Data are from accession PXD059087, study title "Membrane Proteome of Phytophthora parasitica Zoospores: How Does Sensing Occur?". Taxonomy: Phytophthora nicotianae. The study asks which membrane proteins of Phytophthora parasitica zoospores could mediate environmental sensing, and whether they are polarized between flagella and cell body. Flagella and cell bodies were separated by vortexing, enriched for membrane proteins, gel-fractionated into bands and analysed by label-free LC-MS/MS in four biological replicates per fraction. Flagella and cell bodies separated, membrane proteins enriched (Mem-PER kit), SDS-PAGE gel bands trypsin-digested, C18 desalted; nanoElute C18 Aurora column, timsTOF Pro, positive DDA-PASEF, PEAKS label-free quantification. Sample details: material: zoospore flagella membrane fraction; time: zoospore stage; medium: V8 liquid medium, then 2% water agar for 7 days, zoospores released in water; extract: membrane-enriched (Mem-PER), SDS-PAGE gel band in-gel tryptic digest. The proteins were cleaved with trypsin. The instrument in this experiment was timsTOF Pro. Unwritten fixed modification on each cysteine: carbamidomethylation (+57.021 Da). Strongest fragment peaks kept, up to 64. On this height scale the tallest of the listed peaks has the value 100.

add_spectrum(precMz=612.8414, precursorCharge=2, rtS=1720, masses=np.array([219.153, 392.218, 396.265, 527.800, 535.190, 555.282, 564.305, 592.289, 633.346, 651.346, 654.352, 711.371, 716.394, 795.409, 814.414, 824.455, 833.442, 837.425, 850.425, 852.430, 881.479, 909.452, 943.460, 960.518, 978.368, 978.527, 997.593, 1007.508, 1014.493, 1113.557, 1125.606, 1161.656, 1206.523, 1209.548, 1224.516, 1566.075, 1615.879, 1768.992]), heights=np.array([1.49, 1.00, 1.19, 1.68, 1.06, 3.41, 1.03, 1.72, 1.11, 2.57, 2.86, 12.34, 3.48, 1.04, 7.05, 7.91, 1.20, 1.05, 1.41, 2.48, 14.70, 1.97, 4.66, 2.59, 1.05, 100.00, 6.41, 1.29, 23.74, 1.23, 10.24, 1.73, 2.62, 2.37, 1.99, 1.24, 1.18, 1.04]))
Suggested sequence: VFPGLGVYSASK
Certainty: near certain
Alternatives: none
PTMs: none | Chemical formula: C58H89N13O16 | Theoretical neutral mass: 1223.6550 Da | Precursor mass error: +10.8 ppm | Explained intensity: 66%
Fragment assignments: y10 (978.527), y9 (881.479), y7 (711.371), y11 (1125.606), y8 (824.455), y5 (555.282), y6 (654.352), y10-H2O (960.518), a2 (219.153), y4 (392.218)
Another precursor seems to contribute: IVAEYDTFIR (2+, m/z 613.83): y5 (651.346), y6 (814.414), y7 (943.460), y8 (1014.493)